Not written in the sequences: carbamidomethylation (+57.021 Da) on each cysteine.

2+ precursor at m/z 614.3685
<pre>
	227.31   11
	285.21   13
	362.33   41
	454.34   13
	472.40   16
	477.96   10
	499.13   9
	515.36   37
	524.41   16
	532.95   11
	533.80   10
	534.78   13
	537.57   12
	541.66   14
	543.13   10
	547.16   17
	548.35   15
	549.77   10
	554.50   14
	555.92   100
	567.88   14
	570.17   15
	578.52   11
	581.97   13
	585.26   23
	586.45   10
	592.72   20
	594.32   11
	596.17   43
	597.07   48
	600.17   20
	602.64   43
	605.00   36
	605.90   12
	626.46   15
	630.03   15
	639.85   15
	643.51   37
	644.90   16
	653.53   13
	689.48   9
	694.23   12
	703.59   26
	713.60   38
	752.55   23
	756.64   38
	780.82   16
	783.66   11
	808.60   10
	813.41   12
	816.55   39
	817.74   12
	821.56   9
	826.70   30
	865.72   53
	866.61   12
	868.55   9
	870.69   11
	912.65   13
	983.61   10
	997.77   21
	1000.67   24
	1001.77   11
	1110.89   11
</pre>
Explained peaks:
- 515.36: y5
- 643.51: y6
- 756.64: y7
- 472.40: b5
- 713.60: b7
- 826.70: b8
- 997.77: b10
- 1110.89: b11
- 626.46: y6-NH3
- 454.34: b5-H2O
- 808.60: b8-H2O
- 865.72: b9-H2O
- 605.00: parent-H2O^2
Matches:
* VVSSVLQLGNIV	0.99
PTMs: none
Molecular formula: C55H98N14O17
Monoisotopic mass: 1226.7234 Da
Matched intensity: 28%
Observed mass: 1226.722 Da
Termini: one end was not made by the enzyme

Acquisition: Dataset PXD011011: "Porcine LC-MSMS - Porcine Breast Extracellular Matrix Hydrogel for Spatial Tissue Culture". The sample was obtained from Sus scrofa domesticus. Sample conditions: material: decellularized breast fatty tissue extracellular matrix. The peptides result from digestion with trypsin. MS used: LTQ Orbitrap Elite. Low-resolution MS/MS; allow 0.5 m/z on fragment masses.